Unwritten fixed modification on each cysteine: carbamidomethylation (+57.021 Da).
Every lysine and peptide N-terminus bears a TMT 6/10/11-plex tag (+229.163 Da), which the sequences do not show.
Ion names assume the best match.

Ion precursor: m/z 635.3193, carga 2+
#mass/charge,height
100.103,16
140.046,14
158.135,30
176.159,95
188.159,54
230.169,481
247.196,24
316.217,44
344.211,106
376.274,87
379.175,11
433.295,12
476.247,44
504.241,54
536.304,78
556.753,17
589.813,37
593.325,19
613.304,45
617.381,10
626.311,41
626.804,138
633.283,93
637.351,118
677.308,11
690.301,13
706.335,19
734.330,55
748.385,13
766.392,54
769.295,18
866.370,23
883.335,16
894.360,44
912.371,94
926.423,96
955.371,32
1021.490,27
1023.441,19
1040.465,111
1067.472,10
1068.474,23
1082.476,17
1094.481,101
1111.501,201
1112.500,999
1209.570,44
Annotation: {"230.169": "intact tag", "626.804": "p-NH3 2+", "376.274": "y1", "894.360": "b6", "626.311": "p-H2O 2+", "866.370": "a6", "593.325": "y3", "433.295": "y2", "677.308": "b4"}
Sequences that fit:
* GTCECGK	90%
Mods: only the fixed ones | Theoretical neutral mass: 1268.6259 Da | Precursor mass error: -1.4 ppm | Share of listed intensity explained: 23% | From protein: Integrin beta (NEMVEDRAFT_v1g91193, A7RRW0) | Residues: 571-577 | Order not fixed by the main ion series: G1-E4

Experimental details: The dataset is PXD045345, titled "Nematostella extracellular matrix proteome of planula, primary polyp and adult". Sample: Nematostella vectensis. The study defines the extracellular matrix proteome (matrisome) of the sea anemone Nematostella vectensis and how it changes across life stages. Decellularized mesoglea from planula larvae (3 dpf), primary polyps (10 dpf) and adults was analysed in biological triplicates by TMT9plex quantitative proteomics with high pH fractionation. The sample: material: decellularized mesoglea (extracellular matrix). The digest was prepared with trypsin. Source instrument: Q Exactive.